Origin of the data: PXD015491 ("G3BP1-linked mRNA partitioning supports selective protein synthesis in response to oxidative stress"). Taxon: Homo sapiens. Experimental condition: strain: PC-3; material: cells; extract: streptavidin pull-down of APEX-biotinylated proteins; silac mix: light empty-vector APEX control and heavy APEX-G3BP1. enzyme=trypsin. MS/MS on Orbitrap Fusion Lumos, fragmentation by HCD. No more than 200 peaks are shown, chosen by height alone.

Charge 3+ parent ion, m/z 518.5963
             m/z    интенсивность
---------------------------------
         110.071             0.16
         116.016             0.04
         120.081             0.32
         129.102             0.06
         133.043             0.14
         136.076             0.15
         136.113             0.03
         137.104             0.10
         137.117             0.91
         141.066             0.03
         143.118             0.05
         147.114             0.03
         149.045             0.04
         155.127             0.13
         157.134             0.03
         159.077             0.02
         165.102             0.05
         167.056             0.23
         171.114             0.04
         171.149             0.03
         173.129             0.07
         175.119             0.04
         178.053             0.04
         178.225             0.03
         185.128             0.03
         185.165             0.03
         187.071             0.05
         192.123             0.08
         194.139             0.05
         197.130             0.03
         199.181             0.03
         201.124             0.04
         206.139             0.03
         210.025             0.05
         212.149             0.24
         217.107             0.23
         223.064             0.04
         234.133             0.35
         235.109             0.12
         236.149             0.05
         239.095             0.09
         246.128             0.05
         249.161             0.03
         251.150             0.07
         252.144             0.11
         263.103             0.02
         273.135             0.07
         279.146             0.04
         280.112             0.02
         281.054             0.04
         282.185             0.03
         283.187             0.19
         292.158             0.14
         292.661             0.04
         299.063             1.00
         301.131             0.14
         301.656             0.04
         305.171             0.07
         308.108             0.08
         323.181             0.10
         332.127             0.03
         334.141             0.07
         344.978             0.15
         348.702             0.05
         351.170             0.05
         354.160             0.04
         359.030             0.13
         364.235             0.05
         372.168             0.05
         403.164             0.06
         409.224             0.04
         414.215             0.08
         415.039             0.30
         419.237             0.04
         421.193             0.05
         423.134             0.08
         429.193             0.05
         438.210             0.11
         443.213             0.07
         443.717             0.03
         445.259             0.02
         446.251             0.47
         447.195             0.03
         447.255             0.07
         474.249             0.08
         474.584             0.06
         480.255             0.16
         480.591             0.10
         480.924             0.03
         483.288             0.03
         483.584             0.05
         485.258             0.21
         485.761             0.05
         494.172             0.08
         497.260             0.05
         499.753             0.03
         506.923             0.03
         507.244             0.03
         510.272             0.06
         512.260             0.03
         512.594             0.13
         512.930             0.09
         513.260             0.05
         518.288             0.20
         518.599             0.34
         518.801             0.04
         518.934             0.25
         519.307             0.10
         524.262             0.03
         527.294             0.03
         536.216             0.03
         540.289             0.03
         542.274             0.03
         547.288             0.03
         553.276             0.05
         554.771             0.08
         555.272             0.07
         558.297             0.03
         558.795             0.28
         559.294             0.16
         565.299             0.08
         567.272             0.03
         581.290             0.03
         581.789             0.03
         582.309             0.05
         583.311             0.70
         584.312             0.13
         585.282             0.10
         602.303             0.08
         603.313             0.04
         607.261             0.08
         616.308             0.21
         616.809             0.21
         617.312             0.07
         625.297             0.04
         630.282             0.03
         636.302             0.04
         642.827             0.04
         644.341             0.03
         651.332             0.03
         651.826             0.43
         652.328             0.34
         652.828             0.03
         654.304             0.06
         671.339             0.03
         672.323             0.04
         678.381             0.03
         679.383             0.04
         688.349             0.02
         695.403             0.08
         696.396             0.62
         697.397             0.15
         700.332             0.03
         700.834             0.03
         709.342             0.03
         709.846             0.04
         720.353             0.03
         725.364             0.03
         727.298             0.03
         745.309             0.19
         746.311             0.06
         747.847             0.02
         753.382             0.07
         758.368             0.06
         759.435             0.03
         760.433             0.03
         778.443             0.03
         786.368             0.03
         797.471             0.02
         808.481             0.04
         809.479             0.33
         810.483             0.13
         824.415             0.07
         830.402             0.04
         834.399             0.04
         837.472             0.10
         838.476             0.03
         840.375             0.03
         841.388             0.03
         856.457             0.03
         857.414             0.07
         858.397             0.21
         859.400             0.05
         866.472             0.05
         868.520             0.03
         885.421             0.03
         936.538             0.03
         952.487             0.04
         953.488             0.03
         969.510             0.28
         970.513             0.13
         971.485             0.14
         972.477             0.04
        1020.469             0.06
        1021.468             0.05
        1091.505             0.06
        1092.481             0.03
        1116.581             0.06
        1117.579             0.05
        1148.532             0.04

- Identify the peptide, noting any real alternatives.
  {"DK(+8)ADFC(cam)IIHYAGK(+8)": 0.99}

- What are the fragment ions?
  y1 (155.127), y2 (212.149), y3 (283.187), y4 (446.251), y5 (583.311), y5++ (292.158), y6 (696.396), y6++ (348.702), y7 (809.479), y8 (969.510), y8++ (485.258), y9 (1116.581), y9++ (558.795), y10++ (616.308), y11++ (651.826), y12+++ (480.255), b2 (252.144), b3 (323.181), b4 (438.210), b5 (585.282), b6 (745.309), b7 (858.397), b8 (971.485), b9++ (554.771), b10++ (636.302), b12++ (700.332), y1-H2O (137.117), y2-H2O (194.139), y8-NH3 (952.487), y11-H2O++ (642.827), b2-H2O (234.133), b3-H2O (305.171), b5-H2O (567.272), b6-H2O (727.298), b7-H2O (840.375), b9-NH3 (1091.505), a7 (830.402), prec-H2O+++ (512.594), prec+++ (518.599), internal AD-CO (159.077), internal AD (187.071), internal YA (235.109), internal IH (251.150), internal DF (263.103), internal HY-CO (273.135), internal FC(cam)-CO (280.112), internal HY (301.131), internal FC(cam) (308.108), internal ADF (334.141), internal IIH (364.235), internal HYA (372.168), internal IHY (414.215), internal FC(cam)I (421.193), internal DFC(cam) (423.134), internal HYAG (429.193), internal ADFC(cam) (494.172), internal DFC(cam)I (536.216), immonium H (110.071), immonium F (120.081), immonium C(cam) (133.043), immonium Y (136.076), y5++ 13C (292.661), y4 13C (447.255), y12+++ 13C (480.591), y12+++ 13C2 (480.924), y8++ 13C (485.761), prec-H2O+++ 13C (512.930), prec-H2O+++ 13C2 (513.260), prec+++ 13C (518.934), b9++ 13C (555.272), y9++ 13C (559.294), y5 13C (584.312), y10++ 13C (616.809), y10++ 13C2 (617.312), y11++ 13C (652.328), y11++ 13C2 (652.828), y6 13C (697.397), b12++ 13C (700.834), b6 13C (746.311), y7 13C (810.483), b7 13C (859.400), y8-NH3 13C (953.488), y8 13C (970.513), y9 13C (1117.579)